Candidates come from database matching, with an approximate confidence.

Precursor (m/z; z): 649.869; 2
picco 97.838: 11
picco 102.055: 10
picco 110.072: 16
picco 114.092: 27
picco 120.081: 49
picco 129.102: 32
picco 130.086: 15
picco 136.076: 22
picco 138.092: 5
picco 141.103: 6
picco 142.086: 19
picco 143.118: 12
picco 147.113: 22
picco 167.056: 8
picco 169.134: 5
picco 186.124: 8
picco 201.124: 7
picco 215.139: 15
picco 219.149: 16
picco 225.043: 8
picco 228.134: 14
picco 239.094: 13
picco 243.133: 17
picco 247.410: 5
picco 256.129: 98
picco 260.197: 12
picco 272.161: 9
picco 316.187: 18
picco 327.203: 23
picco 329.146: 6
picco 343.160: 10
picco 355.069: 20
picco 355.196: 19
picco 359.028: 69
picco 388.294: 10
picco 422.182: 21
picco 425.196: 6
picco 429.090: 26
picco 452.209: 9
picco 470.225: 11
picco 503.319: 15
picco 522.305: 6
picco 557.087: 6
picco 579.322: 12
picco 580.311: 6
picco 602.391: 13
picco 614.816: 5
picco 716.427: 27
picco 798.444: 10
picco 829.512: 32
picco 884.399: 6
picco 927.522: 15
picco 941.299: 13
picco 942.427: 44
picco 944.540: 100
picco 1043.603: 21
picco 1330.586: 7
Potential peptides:
  (fo)-INVDLNVDKLK - highly likely, 85%
Share of listed intensity explained: 53%
Bond coverage: 10 of 10
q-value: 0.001
Source protein: Putative auto-transporter adhesin, head GIN domain (SAMN05444388_101928, A0A1M5HMU5)
Taxon: Flavobacterium johnsoniae
Neutral mass: 1297.723 Da
Fragment matches:
y1	147.113
y2	260.197
y3	388.294
y4	503.319
y5	602.391
y6	716.427
y7	829.512
y8	944.540
y9	1043.603
y9++	522.305
y10++	579.322
b1	142.086
b2	256.129
b3	355.196
b4	470.225
y1-H2O	129.102
y1-NH3	130.086
y8-NH3	927.522
b4-H2O	452.209
a1	114.092
a2	228.134
a3	327.203
int(NVD)	329.146
int(DLN)	343.160

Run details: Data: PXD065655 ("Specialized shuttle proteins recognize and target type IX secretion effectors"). This sample is of Flavobacterium johnsoniae origin. Experimental condition: strain: CJ1827 (streptomycin-resistant derivative of ATCC 17061); material: cell lysate; medium: Casitone Yeast Extract (CYE); extract: anti-GFP co-immunoprecipitation after DSSO cross-linking. The sample was digested using trypsin. Which instrument? Q Exactive Plus. These are deconvoluted peaks, so an ion of higher charge, the precursor included, can appear at its 1+ m/z.